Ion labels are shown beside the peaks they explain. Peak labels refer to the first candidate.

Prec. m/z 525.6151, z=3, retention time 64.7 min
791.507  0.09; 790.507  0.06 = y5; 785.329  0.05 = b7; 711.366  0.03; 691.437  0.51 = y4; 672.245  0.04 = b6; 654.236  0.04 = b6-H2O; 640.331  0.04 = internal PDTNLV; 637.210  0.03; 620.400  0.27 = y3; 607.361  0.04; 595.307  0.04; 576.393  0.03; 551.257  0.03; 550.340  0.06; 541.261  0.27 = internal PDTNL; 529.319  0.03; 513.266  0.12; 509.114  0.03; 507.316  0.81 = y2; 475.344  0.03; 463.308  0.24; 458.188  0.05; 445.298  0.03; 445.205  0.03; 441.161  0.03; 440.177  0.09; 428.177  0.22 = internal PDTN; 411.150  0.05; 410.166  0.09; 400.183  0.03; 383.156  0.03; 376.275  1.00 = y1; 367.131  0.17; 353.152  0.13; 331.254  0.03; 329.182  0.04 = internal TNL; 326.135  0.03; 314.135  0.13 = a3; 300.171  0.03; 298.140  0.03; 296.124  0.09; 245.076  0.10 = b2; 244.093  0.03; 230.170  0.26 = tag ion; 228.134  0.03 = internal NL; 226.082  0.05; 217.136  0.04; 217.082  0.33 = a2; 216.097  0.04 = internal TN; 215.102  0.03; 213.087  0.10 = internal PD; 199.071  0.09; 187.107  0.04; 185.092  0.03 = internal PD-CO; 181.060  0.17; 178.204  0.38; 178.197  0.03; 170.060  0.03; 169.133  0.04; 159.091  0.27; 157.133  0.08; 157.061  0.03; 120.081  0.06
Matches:
1. DEPDTNLVALMK[TMT6plex] | 0.99
Molecular formula: C65[13C]4H116N15[15N]O23S; Precursor error: +0.6 ppm; Intensity explained: 59%; Bond coverage: 7 of 11; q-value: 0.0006; Protein: Activator of 90 kDa heat shock protein ATPase homolog 1 (Ahsa1, Q8BK64); Residues: 126-137; Observed mass: 1573.823 Da

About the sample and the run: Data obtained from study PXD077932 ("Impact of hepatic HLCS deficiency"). The origin of the sample is Mus musculus. The protease used was trypsin. The instrument was Orbitrap Fusion Lumos, and the fragmentation method was HCD.